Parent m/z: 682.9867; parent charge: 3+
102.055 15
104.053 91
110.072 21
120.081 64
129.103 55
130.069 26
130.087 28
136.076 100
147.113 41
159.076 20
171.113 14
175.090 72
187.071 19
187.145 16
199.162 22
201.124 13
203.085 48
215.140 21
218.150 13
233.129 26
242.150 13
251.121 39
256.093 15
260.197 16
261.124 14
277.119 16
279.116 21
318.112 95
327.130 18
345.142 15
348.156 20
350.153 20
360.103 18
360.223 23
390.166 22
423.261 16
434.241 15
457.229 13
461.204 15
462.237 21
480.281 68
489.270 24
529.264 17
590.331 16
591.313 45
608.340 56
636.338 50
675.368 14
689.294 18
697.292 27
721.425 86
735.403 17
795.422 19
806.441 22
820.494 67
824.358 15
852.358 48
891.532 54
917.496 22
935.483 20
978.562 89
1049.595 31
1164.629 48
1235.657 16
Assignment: KEGVDC[Carbamidomethyl]YPYEAVFEAAAK, probability 99%
Modified residues: carbamidomethylation on C6; Calculated mass: 2045.9404 Da; Error: -1.1 ppm; Backbone bonds with an ion: 11 of 17; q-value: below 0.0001; Observed mass: 2045.938 Da; Order taken from the database: K1-D5, P8-Y9
Explained peaks: 102.06 is E immonium; 120.08 is F immonium; 129.10 is y1-H2O; 130.09 is y1-NH3; 136.08 is Y immonium; 147.11 is y1; 201.12 is y2-NH3; 218.15 is y2; 348.16 is int(FEA); 360.22 is y4; 390.17 is int(PYE); 461.20 is int(PYEA); 489.27 is y5; 529.26 is b5; 636.34 is y6; 689.29 is b6; 735.40 is y7; 806.44 is y8; 824.36 is a7; 852.36 is b7; 935.48 is y9
Likely co-fragmented peptide: MADASAVIQGYIK (2+), giving 203.09 is b2; 260.20 is y2; 318.11 is b3; 423.26 is y3; 480.28 is y4; 608.34 is y5; 721.43 is y6; 820.49 is y7; 891.53 is y8; 978.56 is y9; 1049.60 is y10; 1164.63 is y11; 1235.66 is y12

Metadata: The sample: organism: Treponema phagedenis; material: cell pellet. Proteins were subjected to digestion with trypsin. Measured on Q Exactive.